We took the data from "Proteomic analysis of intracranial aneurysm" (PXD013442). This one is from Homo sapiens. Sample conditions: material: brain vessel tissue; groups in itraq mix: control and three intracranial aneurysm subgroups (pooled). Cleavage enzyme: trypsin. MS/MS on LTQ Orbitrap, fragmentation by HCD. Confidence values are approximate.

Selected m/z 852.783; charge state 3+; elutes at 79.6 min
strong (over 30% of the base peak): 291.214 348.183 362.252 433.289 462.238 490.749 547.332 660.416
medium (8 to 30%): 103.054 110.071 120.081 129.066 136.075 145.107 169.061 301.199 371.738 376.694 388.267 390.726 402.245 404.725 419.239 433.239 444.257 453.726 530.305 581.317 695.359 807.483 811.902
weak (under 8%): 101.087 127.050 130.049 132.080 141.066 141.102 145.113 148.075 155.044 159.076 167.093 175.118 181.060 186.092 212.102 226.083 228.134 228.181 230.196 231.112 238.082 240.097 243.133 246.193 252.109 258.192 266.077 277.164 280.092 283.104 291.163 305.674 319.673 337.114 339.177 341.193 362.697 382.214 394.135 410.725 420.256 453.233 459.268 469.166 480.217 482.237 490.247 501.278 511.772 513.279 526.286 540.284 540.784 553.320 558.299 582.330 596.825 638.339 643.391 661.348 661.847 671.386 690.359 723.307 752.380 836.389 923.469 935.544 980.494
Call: [iTRAQ4plex]-LGEH[Carbamidomethyl]NIDVLEGNEQFINAAK[iTRAQ4plex] (speculative, 25%) or [iTRAQ4plex]-LGEHNID[Carbamidomethyl]VLEGNEQFINAAK[iTRAQ4plex] (speculative, 20%) or [iTRAQ4plex]-LGEHNIDVLEGNE[Carbamidomethyl]QFINAAK[iTRAQ4plex] (speculative, 10%) or [iTRAQ4plex]-LGEHNIDVLE[Carbamidomethyl]GNEQFINAAK[iTRAQ4plex] (speculative, 10%) or something else (speculative, 35%)
Too few site-determining ions to place the modification firmly.
Neutral mass: 2555.327 Da
Peak assignments (best match):
| m/z | ion |
|---|---|
| 110.071 | imm H |
| 120.081 | imm F |
| 228.134 | NI internal |
| 230.196 | a1 |
| 243.133 | LE internal |
| 258.192 | b1 |
| 291.214 | y1 |
| 319.673 | b4^2+ |
| 362.252 | y2 |
| 376.694 | b5^2+ |
| 433.239 | b6^2+ |
| 433.289 | y3 |
| 444.257 | b3 |
| 482.237 | b7-NH3^2+ |
| 490.749 | b7^2+ |
| 530.305 | y4-NH3 |
| 540.284 | b8^2+ |
| 540.784 | b8^2+ M+1 |
| 547.332 | y4 |
| 596.825 | b9^2+ |
| 638.339 | b4 |
| 643.391 | y5-NH3 |
| 660.416 | y5 |
| 661.348 | b10^2+ |
| 661.847 | b10^2+ M+1 |
| 752.380 | b5 |
| 807.483 | y6 |
| 935.544 | y7 |
| 980.494 | b7 |